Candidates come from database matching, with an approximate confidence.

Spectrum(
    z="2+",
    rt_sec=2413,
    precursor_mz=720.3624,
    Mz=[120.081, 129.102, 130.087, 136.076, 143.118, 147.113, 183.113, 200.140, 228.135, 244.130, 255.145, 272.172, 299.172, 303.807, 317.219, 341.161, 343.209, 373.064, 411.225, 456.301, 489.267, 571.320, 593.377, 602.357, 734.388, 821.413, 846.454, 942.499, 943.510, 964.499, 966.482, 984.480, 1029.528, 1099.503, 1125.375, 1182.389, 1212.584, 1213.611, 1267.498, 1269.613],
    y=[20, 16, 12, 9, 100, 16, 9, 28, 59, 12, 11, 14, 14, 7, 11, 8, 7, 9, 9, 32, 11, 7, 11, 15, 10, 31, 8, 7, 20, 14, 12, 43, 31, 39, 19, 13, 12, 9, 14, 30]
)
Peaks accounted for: 272.172 = y(2), 343.209 = y(3), 571.320 = y(5), 734.388 = y(6), 821.413 = y(7), 984.480 = y(8), 1099.503 = y(9), 1212.584 = y(10), 1269.613 = y(11), 228.135 = b(2), 255.145 = y(2)-NH3, 143.118 = a(1), 200.140 = a(2), 136.076 = Imm-Y
Likeliest peptide: (cam)-LGLDYSYDLAPR (prob. 0.85) or something else (prob. 0.15)
PTMs: carbamidomethylation on the N-terminus
Formula: C65H98N16O21
Precursor mass error: +0.7 ppm
Explained intensity: 53%
Bonds covered: 9 of 11
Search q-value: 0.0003
Protein match: Phospholipase B-like 1 (Plbd1, Q8VCI0)
Taxon: Mus musculus
Neutral mass: 1438.710 Da
Order not shown by the fragments: D8-L9, P11-R12

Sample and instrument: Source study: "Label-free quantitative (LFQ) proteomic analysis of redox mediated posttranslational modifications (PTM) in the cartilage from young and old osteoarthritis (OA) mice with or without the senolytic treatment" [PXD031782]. The sample was sourced from Mus musculus. The study asks whether intra-articular senolytic treatment (UBX0101, a p53/MDM2 interaction inhibitor) changes oxidative post-translational modifications (advanced glycation and lipoxidation end products) and protein abundance in knee joint cartilage of young and aged mice with surgically induced osteoarthritis. Young (10 week) and aged (19 month) male mice received anterior cruciate ligament transection and then vehicle or UBX0101 injections, and cartilage proteins were analysed by label-free proteomics. Conditions of this sample: strain: C57BL/6; material: knee joint cartilage; health: osteoarthritis (anterior cruciate ligament transection). For digestion, trypsin was used. Instrument | Q Exactive HF.